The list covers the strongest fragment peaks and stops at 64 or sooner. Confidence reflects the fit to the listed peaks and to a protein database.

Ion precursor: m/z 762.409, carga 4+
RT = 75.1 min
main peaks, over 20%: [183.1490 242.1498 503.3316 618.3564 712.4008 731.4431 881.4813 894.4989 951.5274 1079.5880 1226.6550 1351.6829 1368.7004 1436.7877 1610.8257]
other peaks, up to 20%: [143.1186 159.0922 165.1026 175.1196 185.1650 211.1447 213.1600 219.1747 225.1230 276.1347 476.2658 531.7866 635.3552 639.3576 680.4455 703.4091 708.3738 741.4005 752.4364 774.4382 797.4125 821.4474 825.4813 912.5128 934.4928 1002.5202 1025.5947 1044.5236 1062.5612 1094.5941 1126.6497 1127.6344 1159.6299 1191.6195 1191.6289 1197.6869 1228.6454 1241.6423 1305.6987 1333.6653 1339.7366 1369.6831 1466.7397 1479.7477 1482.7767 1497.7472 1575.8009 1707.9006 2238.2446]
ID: LQQM(ox)NVGTRPINLEPIFQGYIDSLKR
Probability correct: 0.90
Next best: LQQMNVGTRP(ox)INLEPIFQGYIDSLKR, probability 0.05
The peaks do not settle the modification site.
Formula: C135H220N38O40S
Protein match: Keratin, type II cytoskeletal 2 epidermal (KRT2, P35908)
Position in protein: 213-238
Taxon: Homo sapiens
Neutral mass: 3045.607 Da
Peptide ends: one end was not made by the enzyme
Order not fixed by the main ion series: L1-Q2, Q3-R9, P10-N12, S23-K25
Interpreted peaks (best match):
y1	175.1196
internal PI-CO	183.1490
internal PI	211.1447
b2-NH3	225.1230
b2	242.1498
internal FQ	276.1347
y8(2+)	476.2658
y4	503.3316
y9-NH3(2+)	531.7866
y5	618.3564
y6	731.4431
b13(2+)	741.4005
b14-NH3(2+)	797.4125
y7	894.4989
y8-NH3	934.4928
y8	951.5274
b9	1044.5236
y9-NH3	1062.5612
y9	1079.5880
y10	1226.6550
y11	1339.7366
b12-NH3	1351.6829
b12	1368.7004
y12	1436.7877
b14	1610.8257
b15	1707.9006

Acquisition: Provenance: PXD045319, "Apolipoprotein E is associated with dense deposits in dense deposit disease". Material from Homo sapiens was analysed. Recorded for this sample: material: laser-microdissected glomeruli (FFPE kidney biopsy); clinical group: C3 glomerulonephritis. Enzymatic digestion was performed using trypsin.